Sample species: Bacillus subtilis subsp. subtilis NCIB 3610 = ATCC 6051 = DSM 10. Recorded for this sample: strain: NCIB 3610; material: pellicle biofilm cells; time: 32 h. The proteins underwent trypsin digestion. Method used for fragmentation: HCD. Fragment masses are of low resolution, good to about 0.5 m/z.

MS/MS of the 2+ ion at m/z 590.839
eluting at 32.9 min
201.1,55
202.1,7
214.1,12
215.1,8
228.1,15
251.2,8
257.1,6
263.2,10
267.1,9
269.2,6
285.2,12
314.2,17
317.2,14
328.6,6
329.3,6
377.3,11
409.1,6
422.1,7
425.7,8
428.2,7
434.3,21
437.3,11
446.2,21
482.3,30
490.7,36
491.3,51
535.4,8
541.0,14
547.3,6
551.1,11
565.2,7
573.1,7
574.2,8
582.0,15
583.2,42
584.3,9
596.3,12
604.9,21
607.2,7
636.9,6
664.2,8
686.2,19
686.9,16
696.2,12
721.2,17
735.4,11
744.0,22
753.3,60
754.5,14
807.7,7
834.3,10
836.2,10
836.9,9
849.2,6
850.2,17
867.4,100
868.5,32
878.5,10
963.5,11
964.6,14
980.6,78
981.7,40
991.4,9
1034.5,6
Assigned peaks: {"y3 +GLK": 317.2, "y4 +E": 446.2, "y5 +H": 583.2, "y6 +L": 696.2, "y7 +G": 753.3, "y7^2": 377.3, "y8 +N": 867.4, "y8^2": 434.3, "y9 +I": 980.6, "y9^2": 490.7, "y10^2 +I": 547.3, "b2 +SI": 201.1, "b3 +I": 314.2, "b7": 735.4, "b10 +EGL": 1034.5, "y5-H2O": 565.2, "y9-NH3": 963.5, "precursor-H2O^2": 582.0, "y5 M+1": 584.3, "y7 M+1": 754.5, "y8 M+1": 868.5, "y9 M+1": 981.7}
Possible sequences:
1. SIINGLHEGLK	confident
Modified residues: none; Chemical formula: C52H89N15O16; Matched intensity: 56%; Bonds covered: 9 of 10; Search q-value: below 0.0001